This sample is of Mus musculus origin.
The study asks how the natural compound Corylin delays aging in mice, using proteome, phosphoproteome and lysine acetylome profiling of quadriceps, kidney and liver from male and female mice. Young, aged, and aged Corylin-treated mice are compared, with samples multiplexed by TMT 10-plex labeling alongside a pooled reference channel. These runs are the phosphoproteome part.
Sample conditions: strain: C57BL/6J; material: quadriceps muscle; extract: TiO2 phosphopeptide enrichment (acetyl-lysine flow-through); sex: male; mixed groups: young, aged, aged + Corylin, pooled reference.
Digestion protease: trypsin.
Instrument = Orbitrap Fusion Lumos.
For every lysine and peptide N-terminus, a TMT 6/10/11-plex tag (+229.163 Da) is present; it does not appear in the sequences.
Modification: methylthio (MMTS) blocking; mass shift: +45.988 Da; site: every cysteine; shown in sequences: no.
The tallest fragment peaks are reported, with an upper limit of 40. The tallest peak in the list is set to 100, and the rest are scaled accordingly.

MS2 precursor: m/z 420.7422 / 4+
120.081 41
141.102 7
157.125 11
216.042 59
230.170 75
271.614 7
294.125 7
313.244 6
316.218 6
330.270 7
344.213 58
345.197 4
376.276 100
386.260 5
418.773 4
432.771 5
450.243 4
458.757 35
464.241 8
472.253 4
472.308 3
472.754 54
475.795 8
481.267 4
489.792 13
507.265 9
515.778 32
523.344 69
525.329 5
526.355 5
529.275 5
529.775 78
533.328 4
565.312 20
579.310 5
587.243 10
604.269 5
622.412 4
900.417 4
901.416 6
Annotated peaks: 376.276 y1, 523.344 y2, 622.412 y3, 344.213 b1, 587.243 b2, 472.754 b3 2+, 529.775 b4 2+, 579.310 b5 2+, 464.241 b3-NH3 2+, 316.218 a1, 472.308 internal KN, 120.081 immonium F, 216.042 immonium Y(ph), 230.170 intact tag
Putative peptide: NY(+79.97)KNVFK
Match confidence: 0.99
Mods: phosphorylation on Y2 | Bond coverage: 6 of 6 | From protein: Calsequestrin-1 (Casq1, O09165) | Position in protein: 56-62 | Species: Mus musculus | Measured neutral mass: 1678.940 Da